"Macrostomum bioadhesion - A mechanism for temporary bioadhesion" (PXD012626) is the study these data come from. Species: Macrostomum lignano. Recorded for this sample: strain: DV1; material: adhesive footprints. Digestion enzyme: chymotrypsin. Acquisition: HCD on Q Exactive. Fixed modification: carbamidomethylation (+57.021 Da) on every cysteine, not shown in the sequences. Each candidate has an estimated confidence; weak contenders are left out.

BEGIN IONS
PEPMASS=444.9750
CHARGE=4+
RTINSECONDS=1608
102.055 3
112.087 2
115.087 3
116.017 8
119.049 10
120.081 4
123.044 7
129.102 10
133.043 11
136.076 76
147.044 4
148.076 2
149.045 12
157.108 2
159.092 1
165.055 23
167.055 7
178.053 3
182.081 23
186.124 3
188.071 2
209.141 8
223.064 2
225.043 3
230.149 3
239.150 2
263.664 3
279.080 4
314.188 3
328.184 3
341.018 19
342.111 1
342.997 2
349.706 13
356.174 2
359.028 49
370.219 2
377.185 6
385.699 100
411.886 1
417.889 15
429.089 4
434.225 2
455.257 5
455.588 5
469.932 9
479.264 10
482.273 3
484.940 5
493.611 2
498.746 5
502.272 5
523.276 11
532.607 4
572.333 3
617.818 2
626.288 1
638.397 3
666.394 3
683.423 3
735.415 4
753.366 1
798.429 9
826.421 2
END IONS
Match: RNVREDPEVRIACY (99%)
Share of listed intensity explained: 51%
Bonds covered: 10 of 13
Measured neutral mass: 1775.871 Da
Order not fixed by the main ion series: R1-V3, V9-R10
Annotation: 385.699 -> b6^2+, 136.076 -> imm(Y), 182.081 -> y1, 417.889 -> b10^3+, 133.043 -> imm(C(cam)), 479.264 -> b12^3+, 377.185 -> b6-NH3^2+, 455.588 -> b11^3+, 498.746 -> b8^2+, 532.607 -> b13^3+, 666.394 -> int. PEVRIA, 328.184 -> b5^2+, 102.055 -> imm(E), 263.664 -> b4^2+, 482.273 -> int. PEVR, 617.818 -> b10-NH3^2+, 434.225 -> b7^2+, 370.219 -> b3, 112.087 -> imm(R-NH3), 342.111 -> y2, 753.366 -> b6-NH3, 626.288 -> y10^2+